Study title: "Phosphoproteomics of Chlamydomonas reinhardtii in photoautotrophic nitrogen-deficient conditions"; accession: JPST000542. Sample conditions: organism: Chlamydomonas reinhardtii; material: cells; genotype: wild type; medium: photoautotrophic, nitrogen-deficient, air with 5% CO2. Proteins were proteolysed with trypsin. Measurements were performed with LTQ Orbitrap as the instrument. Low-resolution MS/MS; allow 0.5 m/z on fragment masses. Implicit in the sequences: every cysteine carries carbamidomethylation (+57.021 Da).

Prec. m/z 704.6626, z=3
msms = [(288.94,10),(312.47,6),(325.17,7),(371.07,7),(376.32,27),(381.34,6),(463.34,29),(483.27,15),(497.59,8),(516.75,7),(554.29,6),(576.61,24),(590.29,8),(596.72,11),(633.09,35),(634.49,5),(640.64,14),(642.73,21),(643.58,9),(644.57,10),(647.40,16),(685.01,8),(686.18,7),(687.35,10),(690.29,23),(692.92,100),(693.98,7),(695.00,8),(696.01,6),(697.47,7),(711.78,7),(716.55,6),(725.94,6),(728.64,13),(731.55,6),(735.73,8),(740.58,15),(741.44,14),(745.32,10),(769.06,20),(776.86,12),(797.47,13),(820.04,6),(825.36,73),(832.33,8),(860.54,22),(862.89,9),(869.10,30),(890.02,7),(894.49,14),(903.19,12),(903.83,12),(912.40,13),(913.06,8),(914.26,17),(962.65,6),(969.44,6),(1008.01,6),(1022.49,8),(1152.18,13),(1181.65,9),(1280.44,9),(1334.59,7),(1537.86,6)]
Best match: QFS(+79.97)AEPLDALGAAAGGISSGGR
Match probability: 99%
Elemental formula: C86H139N26O34P
Precursor error: -1.2 ppm
Explained intensity: 43%
Precursor neutral mass: 2110.966 Da
Order taken from the database: Q1-E5, L7-A12
Annotation: y6++ or y3 288.94, y4 376.32, y9++ 381.34, y5 463.34, y7 633.09, b12++ 640.64, y16++ 687.35, y8 690.29, b14++ 711.78, b15-H2O++ 731.55, y17++ 735.73, b15++ 740.58, b16++ 769.06, b17-H3PO4++ 776.86, b18-H3PO4++ 820.04, b17++ 825.36, y10 832.33, b18++ 869.10, b19++ 912.40, b21++ 969.44, b9-NH3 1022.49, b12 1280.44, b13-NH3 1334.59